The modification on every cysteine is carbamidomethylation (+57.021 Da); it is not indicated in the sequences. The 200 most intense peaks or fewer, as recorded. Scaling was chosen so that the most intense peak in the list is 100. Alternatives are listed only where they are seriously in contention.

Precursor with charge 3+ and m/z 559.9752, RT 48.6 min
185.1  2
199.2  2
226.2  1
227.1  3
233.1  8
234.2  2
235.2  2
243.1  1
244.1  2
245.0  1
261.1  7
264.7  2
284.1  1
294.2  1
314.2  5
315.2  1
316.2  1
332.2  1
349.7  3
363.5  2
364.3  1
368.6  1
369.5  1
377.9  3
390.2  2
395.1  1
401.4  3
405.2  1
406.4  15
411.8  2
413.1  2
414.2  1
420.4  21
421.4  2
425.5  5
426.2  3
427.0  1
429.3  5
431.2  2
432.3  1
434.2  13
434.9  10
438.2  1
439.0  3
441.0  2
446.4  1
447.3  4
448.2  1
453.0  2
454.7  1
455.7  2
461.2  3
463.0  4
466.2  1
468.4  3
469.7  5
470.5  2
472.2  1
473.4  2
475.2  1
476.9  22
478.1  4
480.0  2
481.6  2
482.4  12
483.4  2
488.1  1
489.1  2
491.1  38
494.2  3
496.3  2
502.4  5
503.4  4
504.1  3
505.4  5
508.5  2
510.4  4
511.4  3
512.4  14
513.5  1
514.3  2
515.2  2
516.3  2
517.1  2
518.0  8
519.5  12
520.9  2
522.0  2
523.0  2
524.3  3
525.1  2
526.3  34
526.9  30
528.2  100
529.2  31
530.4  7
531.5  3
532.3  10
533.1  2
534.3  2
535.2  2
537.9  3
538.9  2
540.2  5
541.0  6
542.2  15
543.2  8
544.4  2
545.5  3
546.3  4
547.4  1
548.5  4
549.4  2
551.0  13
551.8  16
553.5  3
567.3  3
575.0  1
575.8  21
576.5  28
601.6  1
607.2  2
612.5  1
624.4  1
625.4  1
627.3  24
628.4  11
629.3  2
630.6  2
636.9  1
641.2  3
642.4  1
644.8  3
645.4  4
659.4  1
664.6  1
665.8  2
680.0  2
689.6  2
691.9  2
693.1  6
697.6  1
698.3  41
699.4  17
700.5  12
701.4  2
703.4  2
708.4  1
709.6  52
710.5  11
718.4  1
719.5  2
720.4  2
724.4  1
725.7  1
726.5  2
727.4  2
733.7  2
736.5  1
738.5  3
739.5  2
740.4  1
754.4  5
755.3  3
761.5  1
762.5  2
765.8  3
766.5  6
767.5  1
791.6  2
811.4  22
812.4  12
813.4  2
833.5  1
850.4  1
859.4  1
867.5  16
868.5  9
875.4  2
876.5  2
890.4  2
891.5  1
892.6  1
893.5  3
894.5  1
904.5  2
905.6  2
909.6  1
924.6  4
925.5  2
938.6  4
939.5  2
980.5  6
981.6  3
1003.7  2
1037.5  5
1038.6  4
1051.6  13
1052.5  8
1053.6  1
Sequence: FLENHLLLAVPHFGA
Conf.: firm
Calculated monoisotopic mass: 1676.9039 Da
Matched intensity: 49%
Cleavage: one end was not made by the enzyme
Fragment matches: 431.2 = y4, 528.2 = y5, 627.3 = y6, 698.3 = y7, 811.4 = y8, 406.4 = y8(2+), 924.6 = y9, 1037.5 = y10, 519.5 = y10(2+), 709.6 = y13(2+), 261.1 = b2, 390.2 = b3, 504.1 = b4, 641.2 = b5, 754.4 = b6, 867.5 = b7, 434.2 = b7(2+), 980.5 = b8, 491.1 = b8(2+), 1051.6 = b9, 526.3 = b9(2+), 575.8 = b10(2+), 233.1 = a2, 529.2 = y5 isotope, 628.4 = y6 isotope, 699.4 = y7 isotope, 755.3 = b6 isotope, 812.4 = y8 isotope, 868.5 = b7 isotope, 925.5 = y9 isotope, 981.6 = b8 isotope, 1038.6 = y10 isotope, 1052.5 = b9 isotope

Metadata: Recorded for this sample: run type: standard; material: synthetic tryptic peptide pool. Instrument: Orbitrap Fusion ETD; fragmentation: CID. Fragments were measured at unit resolution, so match them within 0.5 m/z. Origin: chemical peptide synthesis.